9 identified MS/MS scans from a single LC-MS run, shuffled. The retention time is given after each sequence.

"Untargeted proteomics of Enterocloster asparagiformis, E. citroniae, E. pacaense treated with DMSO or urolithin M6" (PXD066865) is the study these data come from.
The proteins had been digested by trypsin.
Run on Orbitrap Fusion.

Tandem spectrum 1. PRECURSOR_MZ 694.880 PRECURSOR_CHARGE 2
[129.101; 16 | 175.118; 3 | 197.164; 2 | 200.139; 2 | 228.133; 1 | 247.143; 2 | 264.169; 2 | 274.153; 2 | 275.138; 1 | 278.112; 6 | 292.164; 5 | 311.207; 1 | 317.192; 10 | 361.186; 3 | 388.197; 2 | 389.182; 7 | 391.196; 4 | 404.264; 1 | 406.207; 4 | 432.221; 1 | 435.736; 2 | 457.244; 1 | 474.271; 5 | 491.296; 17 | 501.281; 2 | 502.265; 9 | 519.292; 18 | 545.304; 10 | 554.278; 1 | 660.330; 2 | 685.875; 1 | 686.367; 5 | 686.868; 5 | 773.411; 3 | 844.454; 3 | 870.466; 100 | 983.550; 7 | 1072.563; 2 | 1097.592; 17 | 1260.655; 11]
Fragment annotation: 175.12 y1 | 317.19 y3 | 432.22 y4 | 545.30 y5 | 660.33 y6 | 773.41 y7 | 870.47 y8 | 435.74 y8^2 | 983.55 y9 | 1097.59 y10 | 1260.66 y11 | 292.16 b2 | 406.21 b3 | 519.29 b4 | 844.45 b7 | 1072.56 b9 | 274.15 b2-H2O | 275.14 b2-NH3 | 388.20 b3-H2O | 389.18 b3-NH3 | 501.28 b4-H2O | 502.27 b4-NH3 | 264.17 a2 | 491.30 a4 | 685.88 precursor-H2O^2 | 686.37 precursor-NH3^2 | 200.14 int. NI-CO | 228.13 int. NI | 278.11 int. YN | 391.20 int. YNI | 554.28 int. PLDID | 686.87 precursor-NH3^2 M+1
Sequences that fit: {"KYNIPLDIDAAR": "99%"}
Retention time: 87.1 min

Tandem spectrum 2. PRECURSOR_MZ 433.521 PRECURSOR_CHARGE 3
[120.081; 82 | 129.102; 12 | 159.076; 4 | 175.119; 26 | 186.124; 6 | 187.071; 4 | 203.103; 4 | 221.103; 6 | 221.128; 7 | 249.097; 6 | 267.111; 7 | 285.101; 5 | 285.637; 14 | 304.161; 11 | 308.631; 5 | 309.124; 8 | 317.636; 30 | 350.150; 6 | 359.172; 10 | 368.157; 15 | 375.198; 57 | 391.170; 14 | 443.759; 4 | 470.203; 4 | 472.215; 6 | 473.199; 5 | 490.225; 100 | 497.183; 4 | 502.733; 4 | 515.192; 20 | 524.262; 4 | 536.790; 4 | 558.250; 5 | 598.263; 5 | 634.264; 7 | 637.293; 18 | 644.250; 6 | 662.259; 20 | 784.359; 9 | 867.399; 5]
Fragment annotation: 175.12 y1 | 304.16 y2 | 375.20 y3 | 490.23 y4 | 637.29 y5 | 784.36 y6 | 368.16 b3 | 515.19 b4 | 662.26 b5 | 472.22 y4-H2O | 473.20 y4-NH3 | 867.40 y7-CH4SO | 497.18 b4-H2O | 249.10 b4-H2O^2 | 598.26 b5-CH4SO | 644.25 b5-H2O | 203.10 a2 | 634.26 a5 | 159.08 int. DA-CO | 187.07 int. DA | 267.11 int. EH | 285.10 int. HM[Oxidation] | 120.08 imm(F)
Sequences that fit: {"TEHM[Oxidation]FFDAER": "99%"}
Retention time: 59.2 min

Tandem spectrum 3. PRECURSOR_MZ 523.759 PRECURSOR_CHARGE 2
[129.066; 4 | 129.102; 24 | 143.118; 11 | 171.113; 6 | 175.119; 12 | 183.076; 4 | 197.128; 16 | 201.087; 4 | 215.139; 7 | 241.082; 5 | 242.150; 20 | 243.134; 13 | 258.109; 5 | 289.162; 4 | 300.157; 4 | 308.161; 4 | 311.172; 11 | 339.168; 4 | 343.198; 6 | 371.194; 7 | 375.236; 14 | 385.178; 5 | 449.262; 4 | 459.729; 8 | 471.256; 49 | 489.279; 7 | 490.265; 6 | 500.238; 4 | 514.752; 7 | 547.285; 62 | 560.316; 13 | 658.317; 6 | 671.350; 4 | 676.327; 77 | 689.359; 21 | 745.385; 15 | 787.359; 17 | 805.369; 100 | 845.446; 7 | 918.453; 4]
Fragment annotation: 175.12 y1 | 375.24 y3 | 490.27 y4 | 547.29 y5 | 676.33 y6 | 805.37 y7 | 918.45 y8 | 459.73 y8^2 | 129.07 b2 | 242.15 b3 | 371.19 b4 | 500.24 b5 | 658.32 y6-H2O | 787.36 y7-H2O | 343.20 a4 | 514.75 precursor-H2O^2 | 143.12 int. GI-CO | 171.11 int. GI | 215.14 int. IE-CO | 243.13 int. IE | 300.16 int. GIE
Sequences that fit: {"AGIEEGDTVR": "99%"}
Apparently also in the isolation window: EAGVEATVGGR/2 at m/z 523.27, with 201.09 b2 | 258.11 b3 | 289.16 y3 | 489.28 y5 | 560.32 y6 | 689.36 y7 | 845.45 y9
Retention time: 45.5 min

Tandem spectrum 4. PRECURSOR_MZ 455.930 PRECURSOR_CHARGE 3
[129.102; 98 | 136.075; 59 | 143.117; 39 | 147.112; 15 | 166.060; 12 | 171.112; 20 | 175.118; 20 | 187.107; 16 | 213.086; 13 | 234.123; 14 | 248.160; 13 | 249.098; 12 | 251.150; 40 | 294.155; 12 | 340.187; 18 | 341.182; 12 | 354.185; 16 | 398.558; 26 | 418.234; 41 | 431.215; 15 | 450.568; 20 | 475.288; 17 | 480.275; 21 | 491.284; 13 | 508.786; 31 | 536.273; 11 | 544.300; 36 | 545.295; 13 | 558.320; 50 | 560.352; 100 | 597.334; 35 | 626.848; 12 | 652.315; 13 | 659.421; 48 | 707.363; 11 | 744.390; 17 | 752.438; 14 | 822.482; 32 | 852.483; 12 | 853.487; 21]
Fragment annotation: 175.12 y1 | 560.35 y5 | 659.42 y6 | 822.48 y7 | 480.28 y8^2 | 508.79 y9^2 | 558.32 y10^2 | 626.85 y11^2 | 418.23 y11^3 | 251.15 b2 | 544.30 b5 | 707.36 b6 | 354.19 b6^2 | 294.16 int. HVG | 431.22 int. HVGH | 136.08 imm(Y)
Sequences that fit: {"LHVGHYVGSLKR": "99%"}
Retention time: 53.2 min

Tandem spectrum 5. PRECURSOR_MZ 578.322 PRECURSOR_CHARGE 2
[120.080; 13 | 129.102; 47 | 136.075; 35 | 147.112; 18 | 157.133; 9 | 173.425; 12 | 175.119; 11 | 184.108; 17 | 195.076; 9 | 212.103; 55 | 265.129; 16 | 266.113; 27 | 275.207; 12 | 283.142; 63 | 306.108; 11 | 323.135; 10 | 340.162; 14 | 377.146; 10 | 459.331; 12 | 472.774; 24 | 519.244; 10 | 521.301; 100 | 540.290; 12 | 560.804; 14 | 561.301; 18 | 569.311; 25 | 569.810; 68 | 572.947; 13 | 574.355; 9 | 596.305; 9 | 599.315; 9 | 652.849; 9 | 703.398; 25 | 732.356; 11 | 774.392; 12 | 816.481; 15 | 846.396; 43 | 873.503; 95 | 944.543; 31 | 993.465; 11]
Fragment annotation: 147.11 y1 | 275.21 y2 | 459.33 y4 | 574.36 y5 | 703.40 y6 | 816.48 y7 | 873.50 y8 | 944.54 y9 | 472.77 y9^2 | 521.30 y10^2 | 212.10 b2 | 283.14 b3 | 340.16 b4 | 129.10 y1-H2O | 195.08 b2-NH3 | 265.13 b3-H2O | 266.11 b3-NH3 | 323.14 b4-NH3 | 184.11 a2 | 569.31 precursor-H2O^2 | 569.81 precursor-NH3^2
Sequences that fit: {"NPAGIEDALKK": "99%"}
Apparently also in the isolation window: YFNNVEDGAK/2 at m/z 578.77, with 519.24 y5 | 732.36 y7 | 846.40 y8 | 993.47 y9
Retention time: 57.1 min

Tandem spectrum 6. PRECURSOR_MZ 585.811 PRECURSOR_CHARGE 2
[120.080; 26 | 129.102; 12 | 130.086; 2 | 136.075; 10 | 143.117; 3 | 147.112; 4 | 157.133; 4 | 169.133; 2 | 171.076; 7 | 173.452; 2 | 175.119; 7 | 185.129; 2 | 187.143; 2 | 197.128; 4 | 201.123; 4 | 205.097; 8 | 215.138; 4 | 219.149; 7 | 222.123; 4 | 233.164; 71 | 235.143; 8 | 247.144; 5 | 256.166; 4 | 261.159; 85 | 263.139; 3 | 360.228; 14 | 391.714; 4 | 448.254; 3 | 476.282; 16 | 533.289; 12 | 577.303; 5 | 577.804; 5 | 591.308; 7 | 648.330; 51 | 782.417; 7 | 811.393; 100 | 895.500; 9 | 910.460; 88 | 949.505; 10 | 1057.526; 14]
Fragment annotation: 175.12 y1 | 476.28 y4 | 591.31 y5 | 648.33 y6 | 811.39 y7 | 910.46 y8 | 1057.53 y9 | 261.16 b2 | 360.23 b3 | 233.16 a2 | 577.30 precursor-NH3^2 | 201.12 int. TV | 219.15 int. FV-CO | 235.14 int. VY-CO | 247.14 int. FV | 263.14 int. VY | 120.08 imm(F) | 136.08 imm(Y) | 577.80 precursor-NH3^2 M+1
Sequences that fit: {"IFVYGDTVTR": "99%"}
Retention time: 82.3 min

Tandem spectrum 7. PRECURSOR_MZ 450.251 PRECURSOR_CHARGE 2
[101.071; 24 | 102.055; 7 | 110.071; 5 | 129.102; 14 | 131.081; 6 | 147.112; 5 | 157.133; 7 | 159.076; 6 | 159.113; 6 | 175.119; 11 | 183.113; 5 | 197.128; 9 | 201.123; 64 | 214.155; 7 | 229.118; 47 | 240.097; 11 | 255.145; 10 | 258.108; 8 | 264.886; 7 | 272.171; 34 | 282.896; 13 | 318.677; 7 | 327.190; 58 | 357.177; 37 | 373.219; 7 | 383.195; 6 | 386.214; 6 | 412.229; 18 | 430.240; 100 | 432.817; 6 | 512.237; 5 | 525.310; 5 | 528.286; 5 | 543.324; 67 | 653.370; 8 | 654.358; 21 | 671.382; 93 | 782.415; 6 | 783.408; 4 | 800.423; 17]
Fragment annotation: 175.12 y1 | 272.17 y2 | 373.22 y3 | 430.24 y4 | 543.32 y5 | 671.38 y6 | 800.42 y7 | 229.12 b2 | 357.18 b3 | 255.15 y2-NH3 | 412.23 y4-H2O | 525.31 y5-H2O | 653.37 y6-H2O | 654.36 y6-NH3 | 327.19 y6-H2O^2 | 782.42 y7-H2O | 201.12 a2 | 131.08 int. GT-CO | 159.08 int. GT | 240.10 int. EQ-H2O | 258.11 int. EQ | 101.07 imm(Q) | 102.06 imm(E)
Sequences that fit: {"VEQIGTPR": "99%"}
Retention time: 42.4 min

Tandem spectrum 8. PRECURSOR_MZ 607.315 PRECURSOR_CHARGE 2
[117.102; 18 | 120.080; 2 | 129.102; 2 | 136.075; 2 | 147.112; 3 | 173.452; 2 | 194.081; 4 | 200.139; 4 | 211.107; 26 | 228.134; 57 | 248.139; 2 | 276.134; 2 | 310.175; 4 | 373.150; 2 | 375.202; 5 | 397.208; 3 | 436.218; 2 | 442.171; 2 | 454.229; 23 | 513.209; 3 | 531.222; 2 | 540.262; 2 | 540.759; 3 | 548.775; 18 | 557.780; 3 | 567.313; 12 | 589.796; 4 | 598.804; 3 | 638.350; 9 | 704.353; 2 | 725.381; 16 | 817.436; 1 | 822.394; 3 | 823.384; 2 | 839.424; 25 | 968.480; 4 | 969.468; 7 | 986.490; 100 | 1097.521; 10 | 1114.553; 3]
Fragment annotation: 147.11 y1 | 310.18 y2 | 397.21 y3 | 454.23 y4 | 567.31 y5 | 638.35 y6 | 725.38 y7 | 839.42 y8 | 986.49 y9 | 1114.55 y10 | 557.78 y10^2 | 228.13 b2 | 375.20 b3 | 129.10 y1-H2O | 436.22 y4-H2O | 822.39 y8-NH3 | 968.48 y9-H2O | 969.47 y9-NH3 | 1097.52 y10-NH3 | 548.78 y10-H2O^2 | 211.11 b2-NH3 | 200.14 a2 | 598.80 precursor-NH3^2 | 248.14 int. QF-CO | 276.13 int. QF | 120.08 imm(F) | 136.08 imm(Y)
Sequences that fit: {"VQFNSAIGSYK": "99%"}
Retention time: 76.8 min

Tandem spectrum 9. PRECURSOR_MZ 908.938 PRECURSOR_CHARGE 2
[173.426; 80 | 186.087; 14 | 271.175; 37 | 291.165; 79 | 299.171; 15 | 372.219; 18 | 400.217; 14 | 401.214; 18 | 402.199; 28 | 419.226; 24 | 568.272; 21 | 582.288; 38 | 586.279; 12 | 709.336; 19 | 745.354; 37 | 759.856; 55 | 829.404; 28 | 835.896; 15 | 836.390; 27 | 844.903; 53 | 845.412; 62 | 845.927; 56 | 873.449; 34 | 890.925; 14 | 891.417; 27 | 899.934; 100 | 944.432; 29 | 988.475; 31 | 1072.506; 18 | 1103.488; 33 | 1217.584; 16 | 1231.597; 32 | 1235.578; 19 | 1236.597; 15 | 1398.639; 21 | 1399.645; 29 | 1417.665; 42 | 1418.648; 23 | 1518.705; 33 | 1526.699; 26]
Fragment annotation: 291.17 y3 | 419.23 y4 | 582.29 y5 | 745.35 y6 | 873.45 y7 | 988.48 y8 | 1103.49 y9 | 1231.60 y10 | 1417.67 y12 | 709.34 y12^2 | 1518.71 y13 | 759.86 y13^2 | 844.90 y15^2 | 186.09 b3 | 299.17 b4 | 400.22 b5 | 586.28 b7 | 829.40 b9 | 944.43 b10 | 1072.51 b11 | 1235.58 b12 | 1398.64 b13 | 1526.70 b14 | 835.90 b16^2 | 401.21 y4-H2O | 402.20 y4-NH3 | 1399.65 y12-H2O | 836.39 y15-NH3^2 | 568.27 b7-H2O | 1217.58 b12-H2O | 271.18 a4 | 899.93 precursor-H2O^2 | 845.41 y15^2 M+1
Sequences that fit: {"GAGLTGEKDDKYYQSGK": "99%"}
Retention time: 41.9 min